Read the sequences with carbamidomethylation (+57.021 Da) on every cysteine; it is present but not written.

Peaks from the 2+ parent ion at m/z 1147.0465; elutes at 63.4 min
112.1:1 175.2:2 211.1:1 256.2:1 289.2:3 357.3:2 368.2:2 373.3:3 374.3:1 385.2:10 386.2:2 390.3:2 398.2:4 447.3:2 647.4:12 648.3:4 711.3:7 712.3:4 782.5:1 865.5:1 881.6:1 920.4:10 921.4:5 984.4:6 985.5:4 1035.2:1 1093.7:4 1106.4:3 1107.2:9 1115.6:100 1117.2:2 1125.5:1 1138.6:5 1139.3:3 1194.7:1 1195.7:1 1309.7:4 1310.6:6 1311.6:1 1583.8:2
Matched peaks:
ion	m/z
y1 +R	175.2
y3 +GG	289.2
y4 +T	390.3
y7 +SSM[+15.9949]	711.3
y10 +TGD	984.4
b2 +RV	256.2
b3 +E	385.2
b6 +PWN	782.5
b10	1194.7
b11 +D	1309.7
y4-NH3	373.3
y13-H2O^2	647.4
b3-NH3	368.2
a3	357.3
b3 isotope	386.2
y7 isotope	712.3
y10 isotope	985.5
b10 isotope	1195.7
Suggested sequence: RVEPWNVTLVDTGDSSM[+15.9949]TGGR - secure
Modified residues: oxidation on M17
Precursor error: -0.9 ppm
Observed mass: 2292.078 Da
Order taken from the database: R1-V2, P4-N6, V7-V10, T12-D14, S15-M17

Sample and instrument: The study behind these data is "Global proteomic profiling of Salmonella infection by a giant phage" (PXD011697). Sample source (organism): Salmonella phage SPN3US. Experimental condition: material: cells; medium: M9CA medium with glucose. Digestion enzyme: trypsin. The spectra were recorded on Orbitrap Fusion Lumos. Fragment m/z values are accurate only to about 0.5.